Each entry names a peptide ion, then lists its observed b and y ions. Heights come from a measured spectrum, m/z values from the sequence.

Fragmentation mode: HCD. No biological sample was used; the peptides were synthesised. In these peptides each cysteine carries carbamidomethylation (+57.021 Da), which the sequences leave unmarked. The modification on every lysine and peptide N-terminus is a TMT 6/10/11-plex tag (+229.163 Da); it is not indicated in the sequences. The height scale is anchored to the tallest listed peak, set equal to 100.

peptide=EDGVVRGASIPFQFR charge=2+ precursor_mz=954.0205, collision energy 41
BEGIN PEAKS
ion 175.119: 82 = y1
ion 322.187: 19 = y2
ion 359.213: 25 = b1
ion 450.246: 7 = y3
ion 474.240: 67 = b2
ion 483.264: 6 = y8^2+
ion 531.261: 27 = b3
ion 550.799: 19 = b9^2+
ion 589.825: 5 = y10^2+
ion 597.314: 4 = y4
ion 607.341: 12 = b10^2+
ion 630.330: 46 = b4
ion 639.359: 6 = y11^2+
ion 655.867: 17 = b11^2+
ion 694.367: 46 = y5
ion 717.404: 100 = y13^2+
ion 729.398: 33 = b5
ion 774.918: 15 = y14^2+
ion 793.430: 18 = b13^2+
ion 807.451: 9 = y6
ion 866.965: 6 = b14^2+
ion 885.499: 5 = b6
ion 894.483: 11 = y7
ion 965.520: 6 = y8
ion 1022.542: 39 = y9
ion 1100.590: 8 = b9
ion 1213.674: 9 = b10
ion 1277.711: 4 = y11
END PEAKS

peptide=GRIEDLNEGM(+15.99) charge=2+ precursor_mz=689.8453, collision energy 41
BEGIN PEAKS
ion 166.053: 16 = y1
ion 223.075: 9 = y2
ion 287.192: 3 = b1
ion 400.727: 100 = b5^2+
ion 443.293: 8 = b2
ion 457.269: 8 = b6^2+
ion 514.290: 37 = b7^2+
ion 578.812: 15 = b8^2+
ion 607.322: 10 = b9^2+
ion 685.419: 7 = b4
ion 800.446: 36 = b5
ion 913.530: 7 = b6
ion 1027.573: 14 = b7
END PEAKS

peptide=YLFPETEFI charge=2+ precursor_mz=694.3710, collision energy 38
BEGIN PEAKS
ion 132.102: 6 = y1
ion 279.170: 20 = y2
ion 393.234: 18 = b1
ion 506.318: 40 = b2
ion 653.386: 100 = b3
ion 879.481: 21 = b5
ion 980.529: 10 = b6
ion 1109.572: 14 = b7
END PEAKS

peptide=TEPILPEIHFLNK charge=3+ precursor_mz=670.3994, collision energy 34
BEGIN PEAKS
ion 331.218: 2 = b1
ion 375.739: 1 = y4^2+
ion 376.276: 8 = y1
ion 444.269: 30 = y5^2+
ion 460.260: 11 = b2
ion 490.319: 24 = y2
ion 500.811: 9 = y6^2+
ion 557.313: 2 = b3
ion 603.403: 35 = y3
ion 613.858: 11 = y8^2+
ion 630.363: 25 = b9^2+
ion 670.397: 100 = b4
ion 703.898: 8 = b10^2+
ion 750.471: 29 = y4
ion 760.440: 2 = b11^2+
ion 775.469: 2 = y11^2+
ion 783.481: 24 = b5
ion 817.461: 1 = b12^2+
ion 887.530: 7 = y5
ion 1000.614: 1 = y6
ion 1009.577: 10 = b7
ion 1122.661: 8 = b8
ion 1129.657: 1 = y7
ion 1226.709: 2 = y8
END PEAKS

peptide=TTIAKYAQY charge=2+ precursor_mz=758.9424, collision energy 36
BEGIN PEAKS
ion 182.081: 4 = y1
ion 310.140: 5 = y2
ion 331.218: 57 = b1
ion 381.177: 2 = y3
ion 432.266: 80 = b2
ion 487.326: 83 = b5^2+
ion 545.350: 73 = b3
ion 568.858: 97 = b6^2+
ion 604.376: 100 = b7^2+
ion 616.387: 78 = b4
ion 668.405: 73 = b8^2+
ion 901.498: 30 = y5
ion 972.535: 42 = y6
ion 1085.619: 15 = y7
ion 1136.708: 6 = b6
ion 1186.667: 25 = y8
ion 1207.745: 5 = b7
END PEAKS

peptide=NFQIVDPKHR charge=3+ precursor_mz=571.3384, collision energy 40
BEGIN PEAKS
ion 175.119: 28 = y1
ion 312.178: 3 = y2
ion 344.213: 14 = b1
ion 383.748: 100 = y4^2+
ion 491.282: 13 = b2
ion 611.367: 8 = y8^2+
ion 619.340: 28 = b3
ion 684.901: 2 = y9^2+
ion 700.919: 2 = b8^2+
ion 732.424: 11 = b4
ion 766.489: 14 = y4
ion 769.448: 1 = b9^2+
ion 831.493: 6 = b5
ion 881.515: 1 = y5
ion 946.520: 32 = b6
ion 980.584: 2 = y6
END PEAKS

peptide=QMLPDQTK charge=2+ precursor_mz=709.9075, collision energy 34
BEGIN PEAKS
ion 358.229: 82 = b1
ion 376.276: 30 = y1
ion 409.234: 4 = y5^2+
ion 465.777: 2 = y6^2+
ion 477.323: 17 = y2
ion 489.269: 95 = b2
ion 602.353: 100 = b3
ion 605.382: 66 = y3
ion 699.406: 2 = b4
ion 720.409: 7 = y4
ion 814.433: 31 = b5
ion 817.462: 97 = y5
ion 930.546: 14 = y6
ion 942.492: 4 = b6
ion 1043.539: 3 = b7
ion 1061.586: 15 = y7
END PEAKS

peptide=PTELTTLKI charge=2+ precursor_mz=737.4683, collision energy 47
BEGIN PEAKS
ion 428.271: 27 = b2
ion 489.360: 43 = y2
ion 557.313: 100 = b3
ion 602.444: 19 = y3
ion 670.397: 39 = b4
ion 703.492: 8 = y4
ion 771.445: 31 = b5
ion 804.539: 12 = y5
ion 872.493: 17 = b6
ion 917.623: 6 = y6
ion 985.577: 7 = b7
END PEAKS

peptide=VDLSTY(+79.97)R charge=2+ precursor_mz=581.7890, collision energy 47
BEGIN PEAKS
ion 175.119: 66 = y1
ion 329.239: 19 = b1
ion 418.149: 11 = y2
ion 444.266: 100 = b2
ion 519.196: 6 = y3
ion 557.350: 22 = b3
ion 606.228: 9 = y4
ion 644.382: 19 = b4
ion 719.312: 35 = y5
ion 745.429: 4 = b5
ion 834.339: 6 = y6
END PEAKS

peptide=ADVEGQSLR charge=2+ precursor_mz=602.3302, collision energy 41
BEGIN PEAKS
ion 175.119: 100 = y1
ion 288.203: 8 = y2
ion 301.207: 20 = b1
ion 375.235: 8 = y3
ion 416.234: 93 = b2
ion 503.294: 3 = y4
ion 515.303: 43 = b3
ion 560.315: 55 = y5
ion 644.345: 67 = b4
ion 689.358: 12 = y6
ion 701.367: 34 = b5
ion 788.426: 73 = y7
ion 829.425: 38 = b6
ion 903.453: 19 = y8
ion 916.457: 27 = b7
END PEAKS

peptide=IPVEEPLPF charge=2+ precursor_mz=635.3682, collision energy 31
BEGIN PEAKS
ion 166.086: 2 = y1
ion 263.139: 100 = y2
ion 343.254: 18 = b1
ion 376.223: 1 = y3
ion 473.276: 1 = y4
ion 539.375: 8 = b3
ion 668.418: 15 = b4
ion 797.461: 54 = b5
ion 894.513: 20 = b6
ion 1007.597: 67 = b7
END PEAKS

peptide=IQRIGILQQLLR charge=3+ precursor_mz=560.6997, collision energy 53
BEGIN PEAKS
ion 175.119: 100 = y1
ion 288.203: 13 = y2
ion 314.211: 15 = b3^2+
ion 343.254: 59 = b1
ion 399.263: 20 = b5^2+
ion 401.287: 12 = y3
ion 455.805: 29 = b6^2+
ion 471.313: 35 = b2
ion 512.347: 22 = b7^2+
ion 529.346: 10 = y4
ion 576.377: 15 = b8^2+
ion 627.414: 3 = b3
ion 657.404: 12 = y5
ion 753.490: 4 = b11^2+
ion 770.488: 11 = y6
ion 797.519: 4 = b5
ion 910.604: 6 = b6
ion 940.594: 11 = y8
ion 1023.688: 4 = b7
ion 1053.678: 6 = y9
ion 1151.746: 2 = b8
END PEAKS

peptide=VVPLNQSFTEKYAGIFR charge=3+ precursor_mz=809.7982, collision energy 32
BEGIN PEAKS
ion 175.119: 27 = y1
ion 322.187: 6 = y2
ion 329.239: 88 = b1
ion 428.307: 100 = b2
ion 435.271: 2 = y3
ion 492.293: 8 = y4
ion 525.360: 2 = b3
ion 542.329: 14 = y7^2+
ion 563.330: 7 = y5
ion 606.851: 4 = y8^2+
ion 638.444: 18 = b4
ion 657.374: 5 = y9^2+
ion 726.393: 10 = y6
ion 730.909: 6 = y10^2+
ion 752.487: 14 = b5
ion 774.425: 8 = y11^2+
ion 838.454: 6 = y12^2+
ion 851.501: 8 = b11^2+
ion 880.545: 5 = b6
ion 895.475: 12 = y13^2+
ion 933.032: 6 = b12^2+
ion 952.017: 6 = y14^2+
ion 967.577: 5 = b7
ion 968.551: 7 = b13^2+
ion 997.062: 10 = b14^2+
ion 1000.544: 95 = y15^2+
ion 1050.078: 29 = y16^2+
ion 1053.604: 6 = b15^2+
ion 1083.651: 8 = y7
ion 1114.646: 3 = b8
ion 1127.138: 12 = b16^2+
ion 1212.694: 5 = y8
ion 1215.693: 2 = b9
ion 1313.741: 11 = y9
ion 1344.736: 3 = b10
ion 1460.810: 7 = y10
ion 1547.842: 12 = y11
ion 1675.901: 3 = y12
ion 1789.943: 2 = y13
END PEAKS

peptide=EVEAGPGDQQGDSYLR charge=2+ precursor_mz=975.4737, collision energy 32
BEGIN PEAKS
ion 175.119: 20 = y1
ion 288.203: 3 = y2
ion 359.213: 40 = b1
ion 451.266: 3 = y3
ion 458.281: 28 = b2
ion 538.298: 67 = y4
ion 587.324: 51 = b3
ion 618.286: 3 = y11^2+
ion 646.797: 1 = y12^2+
ion 653.325: 3 = y5
ion 658.361: 37 = b4
ion 710.347: 7 = y6
ion 715.382: 33 = b5
ion 812.435: 1 = b6
ion 838.405: 5 = y7
ion 869.457: 5 = b7
ion 966.464: 100 = y8
ion 984.484: 50 = b8
ion 1081.491: 3 = y9
ion 1112.542: 7 = b9
ion 1138.512: 3 = y10
ion 1235.565: 19 = y11
ion 1240.601: 5 = b10
ion 1292.587: 27 = y12
ion 1297.622: 3 = b11
ion 1363.624: 24 = y13
ion 1412.649: 24 = b12
ion 1492.666: 16 = y14
ion 1499.681: 2 = b13
ion 1591.735: 13 = y15
ion 1662.745: 2 = b14
ion 1775.828: 4 = b15
END PEAKS